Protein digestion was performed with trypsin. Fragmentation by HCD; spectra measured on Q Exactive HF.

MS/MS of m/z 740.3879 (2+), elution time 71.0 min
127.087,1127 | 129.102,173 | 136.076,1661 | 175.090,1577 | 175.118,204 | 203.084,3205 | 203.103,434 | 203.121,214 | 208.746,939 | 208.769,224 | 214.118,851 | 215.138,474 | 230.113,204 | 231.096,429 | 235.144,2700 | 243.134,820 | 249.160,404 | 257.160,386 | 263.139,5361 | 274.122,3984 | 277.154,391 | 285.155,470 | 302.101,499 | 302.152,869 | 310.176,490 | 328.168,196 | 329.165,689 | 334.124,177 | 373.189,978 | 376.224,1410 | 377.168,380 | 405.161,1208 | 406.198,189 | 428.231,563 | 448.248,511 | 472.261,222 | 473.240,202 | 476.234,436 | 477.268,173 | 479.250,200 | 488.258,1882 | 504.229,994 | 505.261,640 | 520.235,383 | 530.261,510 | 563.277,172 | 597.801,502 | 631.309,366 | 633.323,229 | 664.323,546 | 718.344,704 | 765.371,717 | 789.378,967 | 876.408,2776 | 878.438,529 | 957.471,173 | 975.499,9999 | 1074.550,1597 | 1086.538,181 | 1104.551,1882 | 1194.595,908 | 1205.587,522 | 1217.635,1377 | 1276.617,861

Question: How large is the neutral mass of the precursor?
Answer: The calculation (m/z − 1.00728) × 2 returns 1478.761 Da.

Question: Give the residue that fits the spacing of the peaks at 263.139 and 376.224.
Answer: The gap comes to 113.085. The residue that fits is leucine or isoleucine (L/I), residue mass 113.084.

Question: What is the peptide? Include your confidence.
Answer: VYIEPLTTDSVSR
Est. probability: 99%

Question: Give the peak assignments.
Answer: 975.50 y9; 263.14 b2; 235.14 a2; 488.26 y9++; 1104.55 y10; 136.08 imm. Y; 376.22 b3; 1217.64 y11; 243.13 int(IE); 765.37 y7; 505.26 b4; 664.32 y6; 448.25 y4; 215.14 int(LT); 203.10 int(TT); 249.16 int(YI-CO); 277.15 int(YI); 175.12 y1; 479.25 y9-H2O++; 406.20 int(YIE); 1086.54 y10-H2O; 477.27 a4; 563.28 y5
Probably co-isolated: AMAMVVSASTGYYK [z=2] - 203.08 b2; 274.12 b3; 310.18 y2; 405.16 b4; 473.24 y3; 504.23 b5; 530.26 y4; 631.31 y5; 789.38 y7; 876.41 y8; 1074.55 y10; 1205.59 y11; 1276.62 y12